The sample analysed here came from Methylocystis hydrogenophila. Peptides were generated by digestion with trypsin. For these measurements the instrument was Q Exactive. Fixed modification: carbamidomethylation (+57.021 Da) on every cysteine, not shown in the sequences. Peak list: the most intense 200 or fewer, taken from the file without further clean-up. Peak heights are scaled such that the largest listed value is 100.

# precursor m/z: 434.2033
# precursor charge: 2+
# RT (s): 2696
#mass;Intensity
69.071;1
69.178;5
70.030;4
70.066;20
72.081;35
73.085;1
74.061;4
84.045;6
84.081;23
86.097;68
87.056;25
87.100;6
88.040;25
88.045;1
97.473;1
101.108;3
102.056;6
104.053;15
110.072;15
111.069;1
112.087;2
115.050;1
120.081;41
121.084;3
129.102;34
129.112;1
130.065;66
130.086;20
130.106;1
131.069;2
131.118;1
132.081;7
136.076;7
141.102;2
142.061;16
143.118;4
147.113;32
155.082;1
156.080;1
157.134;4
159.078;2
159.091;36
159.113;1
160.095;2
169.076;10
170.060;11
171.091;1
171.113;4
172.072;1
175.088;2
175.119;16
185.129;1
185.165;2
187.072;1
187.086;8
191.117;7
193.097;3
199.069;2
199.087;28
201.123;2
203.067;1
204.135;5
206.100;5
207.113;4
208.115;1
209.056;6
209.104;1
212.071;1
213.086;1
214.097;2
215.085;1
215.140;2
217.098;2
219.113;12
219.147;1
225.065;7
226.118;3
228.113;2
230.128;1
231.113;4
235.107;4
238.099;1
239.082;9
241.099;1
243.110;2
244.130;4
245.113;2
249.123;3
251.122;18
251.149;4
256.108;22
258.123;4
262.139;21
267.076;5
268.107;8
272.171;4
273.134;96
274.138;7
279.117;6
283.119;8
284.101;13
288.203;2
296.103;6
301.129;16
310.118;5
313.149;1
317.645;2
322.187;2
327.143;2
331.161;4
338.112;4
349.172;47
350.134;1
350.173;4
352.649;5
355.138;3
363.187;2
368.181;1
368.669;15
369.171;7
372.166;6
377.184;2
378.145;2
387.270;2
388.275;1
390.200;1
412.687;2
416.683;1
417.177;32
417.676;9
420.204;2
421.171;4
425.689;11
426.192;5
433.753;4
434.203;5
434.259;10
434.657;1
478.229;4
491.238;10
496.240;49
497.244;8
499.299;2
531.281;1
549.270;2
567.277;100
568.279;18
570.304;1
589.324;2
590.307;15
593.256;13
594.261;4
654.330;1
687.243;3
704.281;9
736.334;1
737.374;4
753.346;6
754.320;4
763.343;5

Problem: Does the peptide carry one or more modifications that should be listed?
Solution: No, none.

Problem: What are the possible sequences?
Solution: NWAFSDK
Confidence: 99%
Also possible: n/a

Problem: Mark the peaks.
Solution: 567.277 = y5 | 273.134 = a2 | 496.240 = y4 | 349.172 = y3 | 120.081 = F immonium | 159.091 = W immonium | 129.102 = y1-H2O | 147.113 = y1 | 87.056 = a1 | 88.040 = D immonium | 84.081 = K-NH3 immonium | 262.139 = y2 | 130.086 = y1-NH3 | 568.279 = y5 M+1 | 301.129 = b2 | 368.669 = y6-NH3 2+ | 284.101 = b2-NH3 | 219.113 = AF internal | 425.689 = p-NH3 2+ | 497.244 = y4 M+1 | 283.119 = b2-H2O | 191.117 = AF-CO internal | 369.171 = y6-NH3 2+ M+1 | 274.138 = a2 M+1 | 372.166 = b3 | 426.192 = p-NH3 2+ M+1 | 434.203 = p 2+ | 244.130 = y2-H2O | 478.229 = y4-H2O | 207.113 = FS-CO internal | 421.171 = AFSD internal | 331.161 = y3-H2O | 258.123 = WA internal | 235.107 = FS internal | 350.173 = y3 M+1 | 101.108 = K immonium | 355.138 = b3-NH3 | 121.084 = F immonium M+1 | 549.270 = y5-H2O | 217.098 = FS-H2O internal | 377.184 = y6 2+ | 245.113 = y2-NH3 | 160.095 = W immonium M+1 | 230.128 = WA-CO internal | 203.067 = SD internal | 736.334 = y6-NH3 | 350.134 = FSD internal | 368.181 = y6-H2O 2+ | 208.115 = FS-CO internal M+1

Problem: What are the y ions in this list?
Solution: y1, y2, y3, y4, y5 and y6.

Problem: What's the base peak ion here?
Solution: The annotation at m/z 567.277 is y5, which stands for the last 5 residues (AFSDK), charge 1+.

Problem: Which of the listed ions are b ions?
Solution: b2 and b3.

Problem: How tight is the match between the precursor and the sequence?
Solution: Theoretical m/z = 434.2034, thus error = -0.3 ppm.